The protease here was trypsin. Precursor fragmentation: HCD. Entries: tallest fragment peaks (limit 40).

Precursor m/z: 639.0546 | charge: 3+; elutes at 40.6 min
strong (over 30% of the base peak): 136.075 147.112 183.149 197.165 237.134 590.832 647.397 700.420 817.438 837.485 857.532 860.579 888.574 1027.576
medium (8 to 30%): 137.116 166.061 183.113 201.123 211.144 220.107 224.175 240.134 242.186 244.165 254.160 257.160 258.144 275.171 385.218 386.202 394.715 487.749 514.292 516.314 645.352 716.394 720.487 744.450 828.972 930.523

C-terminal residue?
The residue is lysine (K).

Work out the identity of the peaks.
[(147.112, "y1"), (183.149, "int(IP-CO)"), (211.144, "int(IP)"), (224.175, "b2-H2O"), (242.186, "b2"), (254.160, "int(PR)"), (257.160, "y2-H2O"), (258.144, "y2-NH3"), (275.171, "y2"), (385.218, "y3-H2O"), (386.202, "y3-NH3"), (514.292, "y9++"), (516.314, "y4"), (645.352, "y5"), (647.397, "int(PRPKPA)"), (700.420, "b13++"), (716.394, "y6"), (720.487, "b6"), (817.438, "y7"), (828.972, "y15-NH3++"), (837.485, "y15++"), (860.579, "a8"), (888.574, "b8"), (930.523, "y8"), (1027.576, "y9")]

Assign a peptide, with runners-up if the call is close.
KIPRPKPAPLTAEIQQK [near certain]

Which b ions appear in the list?
b2, b6, b8 and b13.

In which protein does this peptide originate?
Dipeptidyl peptidase 1 (CTSC, P53634), residues 211 to 227.

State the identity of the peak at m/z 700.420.
Assignment for m/z 700.420: b13++, i.e. the first 13 residues (KIPRPKPAPLTAE), charge 2+.